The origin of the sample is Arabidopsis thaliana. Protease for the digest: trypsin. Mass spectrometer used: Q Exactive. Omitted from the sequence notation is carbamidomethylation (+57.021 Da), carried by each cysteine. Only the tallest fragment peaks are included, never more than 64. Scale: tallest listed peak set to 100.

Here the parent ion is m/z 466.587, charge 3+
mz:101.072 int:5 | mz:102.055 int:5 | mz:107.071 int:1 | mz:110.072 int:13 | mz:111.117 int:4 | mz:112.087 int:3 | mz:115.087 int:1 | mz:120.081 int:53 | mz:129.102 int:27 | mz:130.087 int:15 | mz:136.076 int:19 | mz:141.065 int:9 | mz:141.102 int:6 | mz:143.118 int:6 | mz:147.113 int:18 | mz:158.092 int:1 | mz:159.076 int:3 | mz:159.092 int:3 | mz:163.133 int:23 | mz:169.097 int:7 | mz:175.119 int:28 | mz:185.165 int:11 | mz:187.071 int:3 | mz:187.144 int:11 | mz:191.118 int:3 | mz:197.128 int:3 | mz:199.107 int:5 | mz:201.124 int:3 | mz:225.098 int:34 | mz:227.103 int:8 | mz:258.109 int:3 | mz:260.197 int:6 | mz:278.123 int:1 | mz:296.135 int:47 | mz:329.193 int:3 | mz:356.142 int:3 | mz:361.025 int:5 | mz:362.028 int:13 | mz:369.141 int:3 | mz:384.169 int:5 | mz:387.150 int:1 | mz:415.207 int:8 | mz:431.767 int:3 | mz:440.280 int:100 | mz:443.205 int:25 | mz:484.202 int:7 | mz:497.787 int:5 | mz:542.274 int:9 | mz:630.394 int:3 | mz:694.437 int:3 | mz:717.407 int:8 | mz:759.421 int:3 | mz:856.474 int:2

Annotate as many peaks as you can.
147.11	y1 +K
260.20	y2 +L
187.14	y3++ +L
759.42	y6 +EEQ
856.47	y7 +P
225.10	b2 +SH
296.14	b3 +A
443.21	b4 +F
542.27	b5 +V
129.10	y1-H2O
130.09	y1-NH3
278.12	b3-H2O
415.21	a4
197.13	int VP
199.11	int PE-CO
227.10	int PE
258.11	int EQ
369.14	int EEQ-H2O
387.15	int EEQ
484.20	int PEEQ
101.07	imm. Q
102.06	imm. E
110.07	imm. H
120.08	imm. F

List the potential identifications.
1) SHAFVPEEQLLK (prob. 0.99)

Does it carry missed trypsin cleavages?
No.

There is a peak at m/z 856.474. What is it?
m/z 856.474 is y7: the last 7 residues (PEEQLLK), charge 1+.